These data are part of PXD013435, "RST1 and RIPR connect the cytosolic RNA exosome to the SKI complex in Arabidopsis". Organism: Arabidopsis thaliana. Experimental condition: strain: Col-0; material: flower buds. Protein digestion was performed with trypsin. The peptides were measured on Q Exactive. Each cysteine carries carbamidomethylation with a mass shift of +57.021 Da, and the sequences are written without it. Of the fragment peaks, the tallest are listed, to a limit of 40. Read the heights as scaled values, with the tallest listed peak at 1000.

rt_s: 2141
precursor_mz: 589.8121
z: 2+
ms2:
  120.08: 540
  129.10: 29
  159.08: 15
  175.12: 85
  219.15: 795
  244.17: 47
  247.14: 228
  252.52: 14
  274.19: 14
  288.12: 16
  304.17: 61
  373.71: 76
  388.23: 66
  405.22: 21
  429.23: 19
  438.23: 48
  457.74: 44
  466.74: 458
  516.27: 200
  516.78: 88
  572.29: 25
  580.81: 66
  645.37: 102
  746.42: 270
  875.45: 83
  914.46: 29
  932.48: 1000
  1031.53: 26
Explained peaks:
175.12  y1
274.19  y2
388.23  y3
645.37  y5
746.42  y6
373.71  y6^2
875.45  y7
438.23  y7^2
932.48  y8
466.74  y8^2
1031.53  y9
247.14  b2
304.17  b3
429.23  y7-H2O^2
914.46  y8-H2O
457.74  y8-H2O^2
219.15  a2
580.81  prec-H2O^2
288.12  int. GET
120.08  immonium F
Putative peptide: FVGETEKNVR
Confidence: very strong, 99%
Other candidates: none
Mods: none
Chemical formula: C51H83N15O17
Matched intensity: 90%
Cleavages seen: 8 of 9
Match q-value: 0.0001
Neutral mass: 1177.610 Da
Order not fixed by the main ion series: E6-K7